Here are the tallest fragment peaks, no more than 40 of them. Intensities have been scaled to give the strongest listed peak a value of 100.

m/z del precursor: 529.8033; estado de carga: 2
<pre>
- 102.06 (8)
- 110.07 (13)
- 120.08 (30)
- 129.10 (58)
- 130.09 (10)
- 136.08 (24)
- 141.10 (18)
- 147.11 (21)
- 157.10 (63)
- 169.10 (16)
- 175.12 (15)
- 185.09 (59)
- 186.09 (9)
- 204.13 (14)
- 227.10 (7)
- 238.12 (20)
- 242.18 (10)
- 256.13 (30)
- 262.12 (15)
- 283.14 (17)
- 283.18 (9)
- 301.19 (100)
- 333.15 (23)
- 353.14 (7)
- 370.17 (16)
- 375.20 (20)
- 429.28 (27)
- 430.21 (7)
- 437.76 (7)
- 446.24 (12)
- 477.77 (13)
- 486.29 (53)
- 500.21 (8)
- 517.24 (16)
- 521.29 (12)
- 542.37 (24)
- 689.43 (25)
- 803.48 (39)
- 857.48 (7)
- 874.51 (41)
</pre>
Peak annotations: imm F at 120.08, y1-H2O at 129.10, y1-NH3 at 130.09, int. PA-CO at 141.10, y1 at 147.11, a2 at 157.10, int. PA at 169.10, b2 at 185.09, int. AN at 186.09, y2 at 204.13, b3-H2O at 238.12, int. IK at 242.18, b3 at 256.13, int. NF at 262.12, int. PAN at 283.14, y3-H2O at 283.18, y3 at 301.19, int. ANF at 333.15, b4-NH3 at 353.14, b4 at 370.17, int. NFI at 375.20, y4 at 429.28, int. PANF at 430.21, y8++ at 437.76, int. ANFI at 446.24, y9-NH3++ at 477.77, y9++ at 486.29, b5-NH3 at 500.21, b5 at 517.24, precursor-NH3++ at 521.29, y5 at 542.37, y6 at 689.43, y7 at 803.48, y8-NH3 at 857.48, y8 at 874.51
Best candidate: SPANFIKPGK
Confidence: near certain, 99%
Mods: none
Molecular formula: C49H79N13O13
Calculated monoisotopic mass: 1057.5920 Da
Error: +0.0 ppm
Intensity explained: 93%
Bond coverage: 9 of 9
Protein: Glutathione hydrolase 1 proenzyme (Ggt1, Q60928)
Location: 437-446
Organism: Mus musculus
Observed mass: 1057.592 Da
Order taken from the database: none

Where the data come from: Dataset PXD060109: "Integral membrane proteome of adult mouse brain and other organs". Organism: Mus musculus. Conditions of this sample: genotype: wild type; material: kidney; extract: integral membrane fraction (carbonate-extracted); time: adult. Enzyme used for proteolysis: trypsin.